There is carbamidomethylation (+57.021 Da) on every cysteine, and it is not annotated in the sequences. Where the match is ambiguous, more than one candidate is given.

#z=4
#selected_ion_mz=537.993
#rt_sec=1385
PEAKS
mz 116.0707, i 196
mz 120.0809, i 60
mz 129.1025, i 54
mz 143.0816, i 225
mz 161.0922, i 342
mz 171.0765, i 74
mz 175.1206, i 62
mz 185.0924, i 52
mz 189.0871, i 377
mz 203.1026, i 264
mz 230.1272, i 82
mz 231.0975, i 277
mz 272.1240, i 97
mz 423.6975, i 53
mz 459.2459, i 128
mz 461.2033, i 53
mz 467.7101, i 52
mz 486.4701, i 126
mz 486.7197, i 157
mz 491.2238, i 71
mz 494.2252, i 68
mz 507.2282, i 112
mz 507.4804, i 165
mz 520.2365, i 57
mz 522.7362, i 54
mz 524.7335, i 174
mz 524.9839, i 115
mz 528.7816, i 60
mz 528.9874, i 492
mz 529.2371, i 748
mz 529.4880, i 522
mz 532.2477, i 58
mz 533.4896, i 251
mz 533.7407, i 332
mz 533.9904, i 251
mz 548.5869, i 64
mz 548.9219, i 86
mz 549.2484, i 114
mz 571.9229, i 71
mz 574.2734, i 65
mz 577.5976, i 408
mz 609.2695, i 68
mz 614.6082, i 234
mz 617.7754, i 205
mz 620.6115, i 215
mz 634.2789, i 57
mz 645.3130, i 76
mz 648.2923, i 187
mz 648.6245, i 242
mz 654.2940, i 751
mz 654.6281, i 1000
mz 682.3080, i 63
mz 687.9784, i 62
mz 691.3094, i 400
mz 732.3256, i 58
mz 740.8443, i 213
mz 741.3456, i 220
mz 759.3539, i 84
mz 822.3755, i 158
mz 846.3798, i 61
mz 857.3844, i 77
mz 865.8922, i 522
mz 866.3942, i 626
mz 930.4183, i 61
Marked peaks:
- 175.1206: y1+
- 459.2459: y3+
- 230.1272: y3++
- 574.2734: y4+
- 645.3130: y5+
- 759.3539: y6+
- 846.3798: y7+
- 423.6975: y7++
- 549.2484: y9++
- 617.7754: y10++
- 691.3094: y11++
- 461.2033: y11+++
- 740.8443: y12++
- 494.2252: y12+++
- 822.3755: y13++
- 548.5869: y13+++
- 865.8922: y14++
- 577.5976: y14+++
- 930.4183: y15++
- 620.6115: y15+++
- 654.2940: y16+++
- 687.9784: y17+++
- 189.0871: b2+
- 741.3456: y6-H2O+
- 609.2695: y10-NH3++
- 682.3080: y11-H2O++
- 732.3256: y12-NH3++
- 857.3844: y14-NH3++
- 171.0765: b2-H2O+
- 272.1240: b3-H2O+
- 161.0922: a2+
- 533.4896: prec-H2O++++
- 533.7407: prec-NH3++++
- 185.0924: internal TT-H2O
- 203.1026: internal TT
- 231.0975: internal TE
- 120.0809: imm(F)
- 533.9904: prec-NH3++++ M+1
- 548.9219: y13+++ M+1
- 654.6281: y16+++ M+1
- 866.3942: y14++ M+1
Peptide call: STTESYVFHNHSNADFHR
Confidence: 99%
Modifications: none
Chemical formula: C93H129N29O31
Theoretical neutral mass: 2147.9409 Da
Bond coverage: 15 of 17
Observed mass: 2147.943 Da
Residues the ladder does not order: N10-H11, F16-H17

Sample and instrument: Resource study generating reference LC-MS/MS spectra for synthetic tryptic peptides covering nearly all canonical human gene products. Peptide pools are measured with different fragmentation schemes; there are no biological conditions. Recorded for this sample: run type: standard. Fragment ions were generated by HCD. No biological sample was used; the peptides were synthesised.